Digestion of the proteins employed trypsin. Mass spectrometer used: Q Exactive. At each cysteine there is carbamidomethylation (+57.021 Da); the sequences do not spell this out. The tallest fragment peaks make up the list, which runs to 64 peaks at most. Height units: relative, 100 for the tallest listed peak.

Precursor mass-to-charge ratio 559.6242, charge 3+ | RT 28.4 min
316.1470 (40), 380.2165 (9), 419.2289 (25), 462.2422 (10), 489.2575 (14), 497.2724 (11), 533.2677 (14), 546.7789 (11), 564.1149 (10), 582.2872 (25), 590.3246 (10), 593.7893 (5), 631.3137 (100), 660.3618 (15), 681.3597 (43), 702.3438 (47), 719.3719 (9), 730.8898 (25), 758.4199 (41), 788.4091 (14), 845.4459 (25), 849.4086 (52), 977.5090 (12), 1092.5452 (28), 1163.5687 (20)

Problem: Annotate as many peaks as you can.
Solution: y4 at 419.2289, y6 at 631.3137, y7 at 702.3438, y8 at 849.4086, y9 at 977.5090, y9++ at 489.2575, y10 at 1092.5452, y10++ at 546.7789, y11 at 1163.5687, y11++ at 582.2872, y13++ at 681.3597, y14++ at 730.8898, y15++ at 788.4091, b3 at 316.1470

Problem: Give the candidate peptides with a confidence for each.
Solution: TDVVVADKFAPDANSK
Probability: 99%
Other contenders: n/a

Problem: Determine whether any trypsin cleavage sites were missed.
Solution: 1, after K8.

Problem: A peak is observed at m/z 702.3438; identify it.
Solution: It is y7 at m/z 702.3438: the last 7 residues (APDANSK), charge 1+.

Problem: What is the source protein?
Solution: Phosphoglycerate kinase 1, chloroplastic (PGK1, Q9LD57), residues 344 to 359.

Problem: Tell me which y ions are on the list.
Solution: y4, y6, y7, y8, y9, y10, y11, y13, y14 and y15.